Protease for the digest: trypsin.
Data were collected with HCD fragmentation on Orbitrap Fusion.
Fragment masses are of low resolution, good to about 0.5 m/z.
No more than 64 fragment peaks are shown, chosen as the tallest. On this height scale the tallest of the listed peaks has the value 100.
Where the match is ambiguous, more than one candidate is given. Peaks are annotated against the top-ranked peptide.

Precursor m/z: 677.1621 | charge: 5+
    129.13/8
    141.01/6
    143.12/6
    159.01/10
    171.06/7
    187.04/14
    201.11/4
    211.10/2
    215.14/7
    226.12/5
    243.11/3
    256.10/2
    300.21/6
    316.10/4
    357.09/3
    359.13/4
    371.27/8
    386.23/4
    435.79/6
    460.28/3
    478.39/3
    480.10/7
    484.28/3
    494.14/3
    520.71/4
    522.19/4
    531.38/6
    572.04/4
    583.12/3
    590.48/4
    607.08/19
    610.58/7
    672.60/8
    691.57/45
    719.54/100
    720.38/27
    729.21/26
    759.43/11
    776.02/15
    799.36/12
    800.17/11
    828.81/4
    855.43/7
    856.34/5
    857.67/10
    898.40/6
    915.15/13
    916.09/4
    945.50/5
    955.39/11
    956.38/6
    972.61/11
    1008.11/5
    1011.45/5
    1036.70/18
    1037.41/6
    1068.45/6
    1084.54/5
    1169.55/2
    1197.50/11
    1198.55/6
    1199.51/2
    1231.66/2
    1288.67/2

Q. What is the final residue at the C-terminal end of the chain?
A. R, that is, arginine.

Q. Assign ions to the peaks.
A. {"159.01": "a2", "187.04": "b2", "316.10": "b3", "359.13": "y3", "478.39": "b9²⁺", "607.08": "y10²⁺", "672.60": "y17³⁺", "691.57": "y18³⁺", "719.54": "y12²⁺", "729.21": "y19³⁺", "776.02": "y13²⁺", "799.36": "b7", "857.67": "y14²⁺", "898.40": "b8", "915.15": "y15²⁺", "955.39": "b9", "956.38": "b9 M+1", "972.61": "y16²⁺", "1008.11": "y17²⁺", "1036.70": "y18²⁺", "1068.45": "b10", "1197.50": "b11", "1198.55": "b11 M+1"}

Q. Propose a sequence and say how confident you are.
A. GEEVDRIVGLEIGADDYIPKPFNPRELLAR
Confidence: 0.99
Close rivals: -